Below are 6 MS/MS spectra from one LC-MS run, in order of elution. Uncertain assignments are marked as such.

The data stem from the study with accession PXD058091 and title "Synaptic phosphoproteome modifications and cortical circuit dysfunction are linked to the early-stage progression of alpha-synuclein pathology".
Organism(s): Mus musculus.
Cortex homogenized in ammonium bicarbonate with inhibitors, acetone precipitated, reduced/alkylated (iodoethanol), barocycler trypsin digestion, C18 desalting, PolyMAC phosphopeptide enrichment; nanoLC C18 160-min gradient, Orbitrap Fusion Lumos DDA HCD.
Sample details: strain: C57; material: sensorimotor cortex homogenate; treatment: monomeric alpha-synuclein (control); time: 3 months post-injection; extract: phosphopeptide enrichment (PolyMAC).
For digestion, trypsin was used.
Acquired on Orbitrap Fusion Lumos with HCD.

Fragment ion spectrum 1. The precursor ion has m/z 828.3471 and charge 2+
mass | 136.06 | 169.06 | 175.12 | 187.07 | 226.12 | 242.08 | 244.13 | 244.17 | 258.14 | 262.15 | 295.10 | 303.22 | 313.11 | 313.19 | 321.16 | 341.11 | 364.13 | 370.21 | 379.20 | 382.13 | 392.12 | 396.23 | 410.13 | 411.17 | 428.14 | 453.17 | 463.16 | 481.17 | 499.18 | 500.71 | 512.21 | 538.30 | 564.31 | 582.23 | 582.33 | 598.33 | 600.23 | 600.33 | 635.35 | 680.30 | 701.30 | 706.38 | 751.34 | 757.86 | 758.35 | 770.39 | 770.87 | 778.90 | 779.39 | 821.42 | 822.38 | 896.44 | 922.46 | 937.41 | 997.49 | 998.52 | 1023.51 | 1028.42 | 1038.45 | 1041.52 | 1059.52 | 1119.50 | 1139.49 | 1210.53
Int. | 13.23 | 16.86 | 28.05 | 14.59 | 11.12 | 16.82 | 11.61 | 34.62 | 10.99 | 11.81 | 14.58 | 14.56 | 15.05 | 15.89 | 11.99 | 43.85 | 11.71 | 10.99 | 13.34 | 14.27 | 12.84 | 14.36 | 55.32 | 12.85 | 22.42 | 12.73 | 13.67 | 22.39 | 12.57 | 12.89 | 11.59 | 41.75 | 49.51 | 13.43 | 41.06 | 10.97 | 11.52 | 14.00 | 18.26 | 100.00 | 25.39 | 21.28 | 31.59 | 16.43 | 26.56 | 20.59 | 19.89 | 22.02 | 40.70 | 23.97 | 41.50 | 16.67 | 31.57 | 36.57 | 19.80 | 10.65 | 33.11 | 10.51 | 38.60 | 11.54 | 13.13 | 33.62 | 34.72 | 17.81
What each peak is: 169.06 is b2-18, 187.07 is b2, 244.17 is y2, 313.19 is y3-98, 341.11 is b4-18, 411.17 is y3, 428.14 is b5-18, 499.18 is b6-18, 512.21 is y4, 582.33 is y6-98, 600.23 is b7-18, 680.30 is y6, 751.34 is y7, 822.38 is y8, 937.41 is y9, 1038.45 is y10, 1041.52 is y11-98, 1139.49 is y11, 1210.53 is y12
Likeliest peptide: EGDGSATTDAAPATS[+79.9663]PK (prob. 99%)

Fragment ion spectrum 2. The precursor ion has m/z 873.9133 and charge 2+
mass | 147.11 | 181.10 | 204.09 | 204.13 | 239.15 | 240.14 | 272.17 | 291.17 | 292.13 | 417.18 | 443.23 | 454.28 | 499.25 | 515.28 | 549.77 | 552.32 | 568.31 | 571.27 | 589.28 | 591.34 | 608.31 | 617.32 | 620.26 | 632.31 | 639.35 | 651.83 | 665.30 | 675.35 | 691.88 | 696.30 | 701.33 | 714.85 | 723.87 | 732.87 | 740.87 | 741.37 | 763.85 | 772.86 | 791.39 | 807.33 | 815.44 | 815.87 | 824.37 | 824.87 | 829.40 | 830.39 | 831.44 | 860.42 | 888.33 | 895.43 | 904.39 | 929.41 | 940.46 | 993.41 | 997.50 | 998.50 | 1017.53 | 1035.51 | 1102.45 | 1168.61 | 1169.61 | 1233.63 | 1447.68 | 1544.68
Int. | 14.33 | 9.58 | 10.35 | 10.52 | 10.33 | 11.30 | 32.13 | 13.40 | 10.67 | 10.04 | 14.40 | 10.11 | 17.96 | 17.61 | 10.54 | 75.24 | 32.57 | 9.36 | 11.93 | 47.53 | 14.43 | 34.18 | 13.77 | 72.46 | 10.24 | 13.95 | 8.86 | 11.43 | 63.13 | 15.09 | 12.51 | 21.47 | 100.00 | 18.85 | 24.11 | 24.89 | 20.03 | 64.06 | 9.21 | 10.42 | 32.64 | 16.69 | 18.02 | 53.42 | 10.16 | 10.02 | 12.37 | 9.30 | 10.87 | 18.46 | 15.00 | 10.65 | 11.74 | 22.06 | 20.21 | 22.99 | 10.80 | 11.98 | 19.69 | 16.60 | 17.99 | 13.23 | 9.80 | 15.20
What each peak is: 147.11 is y1, 204.13 is y2, 291.17 is y3, 552.32 is internal-PPTQK, 568.31 is y6-64, 608.31 is b6-18, 632.31 is y6, 675.35 is y13-98(2+), 701.33 is y7-98, 723.87 is y14-98(2+), 740.87 is y14-64(2+), 741.37 is y14-64(2+) 13C, 763.85 is y14-18(2+), 772.86 is y14(2+), 895.43 is y9-98, 929.41 is y9-64, 993.41 is y9, 1017.53 is b10-98, 1447.68 is y13
Likeliest peptide: TTPPTQKPPS[+79.9663]PPM[+15.9949]SGK (prob. 99%)

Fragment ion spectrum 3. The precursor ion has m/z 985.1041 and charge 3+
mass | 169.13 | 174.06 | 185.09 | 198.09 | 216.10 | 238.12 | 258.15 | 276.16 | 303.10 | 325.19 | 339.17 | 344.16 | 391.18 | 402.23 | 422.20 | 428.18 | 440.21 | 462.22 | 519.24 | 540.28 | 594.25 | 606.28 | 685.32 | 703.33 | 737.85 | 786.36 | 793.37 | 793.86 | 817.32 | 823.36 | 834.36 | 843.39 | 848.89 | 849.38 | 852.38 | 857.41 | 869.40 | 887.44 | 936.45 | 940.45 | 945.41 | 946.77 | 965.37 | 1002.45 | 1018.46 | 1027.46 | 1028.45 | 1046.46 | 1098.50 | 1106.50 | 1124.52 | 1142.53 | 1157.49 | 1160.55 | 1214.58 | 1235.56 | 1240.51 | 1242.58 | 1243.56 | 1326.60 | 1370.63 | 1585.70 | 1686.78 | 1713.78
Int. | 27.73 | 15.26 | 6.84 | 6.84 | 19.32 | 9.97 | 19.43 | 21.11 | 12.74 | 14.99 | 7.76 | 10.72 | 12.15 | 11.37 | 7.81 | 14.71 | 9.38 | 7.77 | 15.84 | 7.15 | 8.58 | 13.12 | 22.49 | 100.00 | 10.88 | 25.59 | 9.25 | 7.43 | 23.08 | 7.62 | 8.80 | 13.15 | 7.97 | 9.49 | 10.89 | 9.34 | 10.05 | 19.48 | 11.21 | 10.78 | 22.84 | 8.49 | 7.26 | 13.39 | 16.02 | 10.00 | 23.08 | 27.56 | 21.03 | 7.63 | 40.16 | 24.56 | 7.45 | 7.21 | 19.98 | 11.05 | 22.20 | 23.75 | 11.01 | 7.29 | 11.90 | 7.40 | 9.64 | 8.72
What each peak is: 174.06 is b1, 185.09 is internal-PS, 198.09 is internal-QS-18, 216.10 is internal-QS, 258.15 is y2-18, 276.16 is y2, 303.10 is b2, 325.19 is internal-PVQ, 344.16 is internal-QSQ, 391.18 is y3, 428.18 is internal-PSGAD, 462.22 is y4, 519.24 is y5, 540.28 is internal-PVQSQ, 606.28 is y6, 685.32 is y7-18, 703.33 is y7, 786.36 is y8-98, 793.37 is b14(2+), 817.32 is b7, 848.89 is b15-17(2+), 857.41 is b15(2+), 940.45 is b17-18(2+), 945.41 is b8, 1018.46 is a9, 1028.45 is b9-18, 1046.46 is b9, 1142.53 is y12-98, 1214.58 is a11, 1240.51 is y12, 1242.58 is b11, 1370.63 is b12, 1713.78 is b15
Likeliest peptide: [+42.0106]-MEEGGRDKTPVQSQQPSATT[+79.9663]PSGADEK (prob. 90%)

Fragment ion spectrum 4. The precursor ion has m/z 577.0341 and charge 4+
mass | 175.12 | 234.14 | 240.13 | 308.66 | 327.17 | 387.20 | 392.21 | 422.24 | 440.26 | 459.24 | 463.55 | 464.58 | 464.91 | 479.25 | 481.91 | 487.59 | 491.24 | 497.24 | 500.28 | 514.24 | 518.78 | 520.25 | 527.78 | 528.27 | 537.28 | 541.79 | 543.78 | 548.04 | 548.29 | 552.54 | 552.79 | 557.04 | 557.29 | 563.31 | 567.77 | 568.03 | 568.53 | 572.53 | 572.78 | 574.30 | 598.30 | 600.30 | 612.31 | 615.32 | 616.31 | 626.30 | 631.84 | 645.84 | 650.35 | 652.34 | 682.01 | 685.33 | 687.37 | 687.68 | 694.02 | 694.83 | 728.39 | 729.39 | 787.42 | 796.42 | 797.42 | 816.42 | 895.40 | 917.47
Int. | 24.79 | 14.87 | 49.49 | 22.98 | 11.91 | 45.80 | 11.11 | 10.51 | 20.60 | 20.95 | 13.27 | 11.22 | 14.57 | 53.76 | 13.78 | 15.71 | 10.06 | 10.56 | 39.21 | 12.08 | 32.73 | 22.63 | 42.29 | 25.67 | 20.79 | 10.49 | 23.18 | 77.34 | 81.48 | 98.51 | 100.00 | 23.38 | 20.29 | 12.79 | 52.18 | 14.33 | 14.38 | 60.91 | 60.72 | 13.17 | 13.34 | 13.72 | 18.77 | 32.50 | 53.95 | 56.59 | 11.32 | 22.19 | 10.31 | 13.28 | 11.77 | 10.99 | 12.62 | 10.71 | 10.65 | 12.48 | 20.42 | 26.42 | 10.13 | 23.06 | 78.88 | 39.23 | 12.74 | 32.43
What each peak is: 234.14 is y2, 308.66 is y6(2+), 392.21 is y4, 440.26 is b4-98, 459.24 is y9(2+), 463.55 is b11(3+), 479.25 is y5, 497.24 is b12(3+), 552.54 is parent-98(4+), 552.79 is parent-98(4+) 13C, 572.53 is parent-18(4+), 572.78 is parent-18(4+) 13C, 598.30 is y6-18, 616.31 is y6, 626.30 is b10(2+), 645.84 is b11-98(2+), 652.34 is b6-98, 694.83 is b11(2+), 729.39 is y7, 796.42 is b14-98(2+), 816.42 is y8, 917.47 is y9
Likeliest peptide: TRS[+79.9663]LPDRTPFHTSLHSGTSK (prob. 50%); or T[+79.9663]RSLPDRTPFHTSLHSGTSK (prob. 45%)
Too few site-determining ions to place the modification firmly.

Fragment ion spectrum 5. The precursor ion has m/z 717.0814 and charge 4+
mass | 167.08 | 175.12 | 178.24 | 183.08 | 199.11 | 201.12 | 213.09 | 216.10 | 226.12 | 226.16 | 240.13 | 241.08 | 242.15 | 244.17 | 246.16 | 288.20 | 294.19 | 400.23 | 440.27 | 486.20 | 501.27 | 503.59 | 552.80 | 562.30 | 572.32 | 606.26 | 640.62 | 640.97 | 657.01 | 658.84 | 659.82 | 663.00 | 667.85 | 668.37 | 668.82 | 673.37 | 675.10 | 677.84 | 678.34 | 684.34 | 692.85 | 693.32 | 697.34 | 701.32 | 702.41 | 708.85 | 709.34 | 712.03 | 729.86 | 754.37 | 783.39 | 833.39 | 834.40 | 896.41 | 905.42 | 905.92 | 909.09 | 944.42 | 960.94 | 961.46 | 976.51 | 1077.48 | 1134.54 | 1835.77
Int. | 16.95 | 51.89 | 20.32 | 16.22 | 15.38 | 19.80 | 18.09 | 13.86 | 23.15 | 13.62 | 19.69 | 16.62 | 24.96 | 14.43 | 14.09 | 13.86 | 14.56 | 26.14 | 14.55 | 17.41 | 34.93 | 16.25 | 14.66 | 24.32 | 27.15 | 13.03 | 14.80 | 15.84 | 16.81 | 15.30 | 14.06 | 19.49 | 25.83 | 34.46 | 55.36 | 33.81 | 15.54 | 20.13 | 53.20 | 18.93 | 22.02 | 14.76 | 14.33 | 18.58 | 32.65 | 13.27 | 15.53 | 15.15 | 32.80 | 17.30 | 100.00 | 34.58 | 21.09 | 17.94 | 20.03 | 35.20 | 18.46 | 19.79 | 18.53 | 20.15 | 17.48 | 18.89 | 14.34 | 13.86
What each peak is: 175.12 is y1, 400.23 is y3, 501.27 is y4, 572.32 is y5, 673.37 is y6, 729.86 is b14(2+), 833.39 is y7, 944.42 is y8-18, 1077.48 is y9
Likeliest peptide: VKSGT[+79.9663]PPRPGSVTNMQADEC[+57.0215]TATPQR (prob. 50%); or VKS[+79.9663]GTPPRPGSVTNMQADEC[+57.0215]TATPQR (prob. 20%); or VKSGTPPRPGS[+79.9663]VTNMQADEC[+57.0215]TATPQR (prob. 15%); or VKSGTPPRPGSVT[+79.9663]NMQADEC[+57.0215]TATPQR (prob. 5%)
Too few site-determining ions to place the modification firmly.

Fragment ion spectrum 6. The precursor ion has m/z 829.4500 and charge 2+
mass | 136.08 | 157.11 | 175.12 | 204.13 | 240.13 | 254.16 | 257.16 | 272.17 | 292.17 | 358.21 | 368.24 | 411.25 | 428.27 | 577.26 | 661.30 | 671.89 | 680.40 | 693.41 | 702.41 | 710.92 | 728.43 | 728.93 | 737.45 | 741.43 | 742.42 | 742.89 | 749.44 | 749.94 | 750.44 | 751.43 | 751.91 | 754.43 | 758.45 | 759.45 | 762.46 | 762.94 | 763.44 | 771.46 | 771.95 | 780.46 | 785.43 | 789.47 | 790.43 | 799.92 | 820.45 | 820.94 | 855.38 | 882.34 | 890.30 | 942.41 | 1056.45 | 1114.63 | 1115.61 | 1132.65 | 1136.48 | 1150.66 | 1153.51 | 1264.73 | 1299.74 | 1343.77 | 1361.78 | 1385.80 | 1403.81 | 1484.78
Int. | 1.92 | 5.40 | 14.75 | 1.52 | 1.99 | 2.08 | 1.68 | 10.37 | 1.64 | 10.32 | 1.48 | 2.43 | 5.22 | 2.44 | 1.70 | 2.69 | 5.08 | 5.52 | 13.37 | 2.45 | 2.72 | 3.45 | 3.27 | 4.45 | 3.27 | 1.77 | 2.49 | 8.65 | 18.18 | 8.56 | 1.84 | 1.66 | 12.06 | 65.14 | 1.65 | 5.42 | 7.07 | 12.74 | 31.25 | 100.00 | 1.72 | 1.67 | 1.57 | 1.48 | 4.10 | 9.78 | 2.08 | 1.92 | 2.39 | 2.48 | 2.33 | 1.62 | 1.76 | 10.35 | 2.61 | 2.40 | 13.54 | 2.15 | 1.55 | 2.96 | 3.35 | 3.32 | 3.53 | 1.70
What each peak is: 157.11 is y1-18, 175.12 is y1, 254.16 is b2, 411.25 is y3-17, 428.27 is y3, 577.26 is y4-18, 693.41 is b13-98(2+), 702.41 is y13-98(2+), 742.89 is y13-17(2+), 762.46 is b7, 780.46 is parent-98(2+), 820.45 is parent-18(2+), 820.94 is parent-17(2+), 1132.65 is b11-98, 1385.80 is b13-98, 1403.81 is y13-98, 1484.78 is y13-17
Likeliest peptide: RPPVVVNLSTS[+79.9663]PRR (prob. 70%); or RPPVVVNLS[+79.9663]TSPRR (prob. 15%); or RPPVVVNLST[+79.9663]SPRR (prob. 5%)
Too few site-determining ions to place the modification firmly.